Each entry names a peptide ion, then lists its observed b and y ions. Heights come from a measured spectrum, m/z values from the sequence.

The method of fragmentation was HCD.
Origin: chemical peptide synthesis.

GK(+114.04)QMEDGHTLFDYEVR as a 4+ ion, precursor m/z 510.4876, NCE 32
(175.12,380) "y1"
(274.19,999) "y2"
(283.65,150) "y4++"
(300.17,360) "b2"
(403.23,939) "y3"
(428.23,490) "b3"
(549.74,80) "b9++"
(559.27,150) "b4"
(566.29,839) "y4"
(590.29,90) "y9++"
(606.28,140) "b10++"
(676.32,110) "y11++"
(681.32,509) "y5"
(737.33,100) "b12++"
(740.84,180) "y12++"
(806.36,150) "y13++"
(828.39,410) "y6"
(941.47,250) "y7"
(1042.52,290) "y8"

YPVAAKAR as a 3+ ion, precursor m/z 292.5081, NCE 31
(175.12,220) "y1"
(187.63,10) "y3++"
(223.15,40) "y4++"
(246.16,200) "y2"
(258.67,110) "y5++"
(261.12,20) "b2"
(308.20,60) "y6++"
(356.73,20) "y7++"
(374.25,130) "y3"
(431.23,20) "b4"
(445.29,270) "y4"
(516.33,999) "y5"
(615.39,360) "y6"

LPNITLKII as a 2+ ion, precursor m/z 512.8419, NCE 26
(132.10,118) "y1"
(245.19,204) "y2"
(325.19,129) "b3"
(390.75,140) "b7++"
(438.27,86) "b4"
(447.29,161) "b8++"
(456.30,999) "y8++"
(539.32,75) "b5"
(587.41,269) "y5"
(700.50,64) "y6"
(780.50,290) "b7"
(814.54,247) "y7"
(893.58,75) "b8"
(911.59,75) "y8"

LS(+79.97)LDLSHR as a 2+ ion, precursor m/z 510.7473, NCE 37
(175.12,500) "y1"
(256.65,80) "y4++"
(281.09,30) "b2"
(312.18,170) "y2"
(314.16,90) "y5++"
(370.71,10) "y6++"
(399.21,609) "y3"
(512.29,999) "y4"
(627.32,849) "y5"
(740.40,160) "y6"
(907.40,20) "y7"